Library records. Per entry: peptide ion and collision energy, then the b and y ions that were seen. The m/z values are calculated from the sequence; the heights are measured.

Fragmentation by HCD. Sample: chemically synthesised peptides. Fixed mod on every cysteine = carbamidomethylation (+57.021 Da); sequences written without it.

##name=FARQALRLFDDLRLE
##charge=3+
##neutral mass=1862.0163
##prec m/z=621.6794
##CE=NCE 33
667.354 = 999 <b11++>, 530.330 = 587 <y4>
609.841 = 300 <b10++>, 645.357 = 157 <y5>
645.364 = 157 <y10++>, 422.251 = 90 <b7++>
744.912 = 69 <y12++>, 760.384 = 67 <y6>
907.452 = 59 <y7>, 148.060 = 54 <y1>
261.145 = 43 <y2>, 1020.536 = 41 <y8>
723.896 = 39 <b12++>, 680.883 = 36 <y11++>
219.113 = 31 <b2>, 574.310 = 30 <b5>
375.214 = 29 <b3>, 687.394 = 24 <b6>
552.327 = 14 <b9++>, 478.793 = 13 <b8++>
503.272 = 13 <b4>, 417.246 = 13 <y3>
588.822 = 12 <y9++>, 801.947 = 6 <b13++>
454.230 = 6 <y7++>, 287.658 = 6 <b5++>
$$$$

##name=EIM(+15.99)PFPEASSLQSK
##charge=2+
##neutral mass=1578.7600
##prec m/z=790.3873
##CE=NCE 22
1190.605 = 999 <y11>, 946.484 = 754 <y9>
669.324 = 657 <y12++>, 390.169 = 350 <b3>
595.806 = 314 <y11++>, 634.291 = 65 <b5>
649.352 = 63 <y6>, 720.389 = 57 <y7>
243.134 = 50 <b2>, 234.145 = 48 <y2>
1093.552 = 42 <y10>, 1337.641 = 35 <y12>
562.320 = 32 <y5>, 473.746 = 27 <y9++>
362.203 = 26 <y3>, 547.280 = 22 <y10++>
849.431 = 19 <y8>, 1346.630 = 14 <b12>
475.287 = 13 <y4>, 147.113 = 8 <y1>
931.423 = 7 <b8>, 725.866 = 5 <y13++>
$$$$

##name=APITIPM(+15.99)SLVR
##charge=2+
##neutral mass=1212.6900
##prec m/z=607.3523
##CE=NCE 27
718.392 = 999 <y6>, 932.523 = 389 <y8>
571.834 = 237 <y10++>, 169.097 = 198 <b2>
383.229 = 158 <b4>, 1045.607 = 131 <y9>
831.476 = 129 <y7>, 496.313 = 116 <b5>
282.181 = 104 <b3>, 359.699 = 47 <y6++>
416.241 = 19 <y7++>, 175.119 = 18 <y1>
523.307 = 15 <y9++>, 621.339 = 13 <y5>
474.303 = 9 <y4>, 274.187 = 6 <y2>
1142.660 = 6 <y10>, 387.271 = 3 <y3>
466.765 = 2 <y8++>, 740.401 = 2 <b7>
940.517 = 2 <b9>
$$$$

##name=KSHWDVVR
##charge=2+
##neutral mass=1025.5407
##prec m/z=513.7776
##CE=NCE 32
406.214 = 999 <y6++>, 674.362 = 846 <y5>
898.453 = 442 <y7>, 175.119 = 436 <y1>
449.730 = 420 <y7++>, 488.283 = 285 <y4>
373.256 = 241 <y3>, 811.421 = 229 <y6>
216.134 = 70 <b2>, 353.193 = 60 <b3>
753.368 = 53 <b6>, 852.436 = 38 <b7>
654.299 = 36 <b5>
$$$$

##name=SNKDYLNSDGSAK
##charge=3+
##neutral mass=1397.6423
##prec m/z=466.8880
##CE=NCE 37
362.203 = 999 <y4>, 564.262 = 768 <y6>
608.267 = 699 <b5>, 678.305 = 577 <y7>
445.204 = 528 <b4>, 218.150 = 419 <y2>
477.230 = 414 <y5>, 147.113 = 407 <y1>
202.082 = 250 <b2>, 305.182 = 202 <y3>
721.352 = 105 <b6>, 330.177 = 80 <b3>
791.389 = 45 <y8>, 1069.480 = 41 <y10>
954.453 = 40 <y9>, 223.106 = 14 <b4++>
599.291 = 12 <y11++>
$$$$

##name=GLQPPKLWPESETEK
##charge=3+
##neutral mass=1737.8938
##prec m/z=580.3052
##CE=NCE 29
720.872 = 999 <y12++>, 819.373 = 261 <y7>
410.190 = 201 <y7++>, 171.113 = 116 <b2>
672.346 = 111 <y11++>, 299.171 = 68 <b3>
593.278 = 66 <y5>, 722.320 = 47 <y6>
1005.452 = 46 <y8>, 734.456 = 46 <b7>
147.113 = 39 <y1>, 920.535 = 37 <b8>
1118.536 = 30 <y9>, 377.203 = 27 <y3>
623.819 = 27 <y10++>, 1343.684 = 18 <y11>
276.155 = 16 <y2>, 1246.631 = 10 <y10>
506.246 = 9 <y4>, 503.230 = 8 <y8++>
460.771 = 7 <b8++>, 784.901 = 7 <y13++>
396.224 = 7 <b4>, 509.298 = 5 <b9++>
573.819 = 3 <b10++>
$$$$

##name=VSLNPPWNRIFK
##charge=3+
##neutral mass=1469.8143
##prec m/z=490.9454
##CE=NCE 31
529.301 = 999 <y8++>, 480.774 = 178 <y7++>
686.380 = 159 <y11++>, 586.322 = 157 <y9++>
960.541 = 131 <y7>, 1057.594 = 118 <y8>
187.108 = 90 <b2>, 642.864 = 51 <y10++>
282.187 = 43 <y4++>, 147.113 = 31 <y1>
863.489 = 30 <y6>, 294.181 = 27 <y2>
677.409 = 25 <y5>, 414.235 = 12 <b4>
1171.637 = 11 <y9>, 432.248 = 9 <y6++>
563.366 = 6 <y4>, 300.192 = 5 <b3>
407.265 = 4 <y3>, 511.287 = 2 <b5>
608.340 = 2 <b6>, 1284.721 = 1 <y10>
$$$$

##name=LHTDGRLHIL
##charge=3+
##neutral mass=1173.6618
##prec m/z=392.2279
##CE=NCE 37
251.150 = 999 <b2>, 680.347 = 612 <b6>
340.677 = 226 <b6++>, 132.102 = 176 <y1>
708.452 = 138 <y6>, 245.186 = 89 <y2>
823.478 = 80 <y7>, 924.526 = 73 <y8>
465.749 = 53 <b8++>, 352.198 = 43 <b3>
382.245 = 27 <y3>, 793.432 = 27 <b7>
495.329 = 19 <y4>, 930.490 = 15 <b8>
$$$$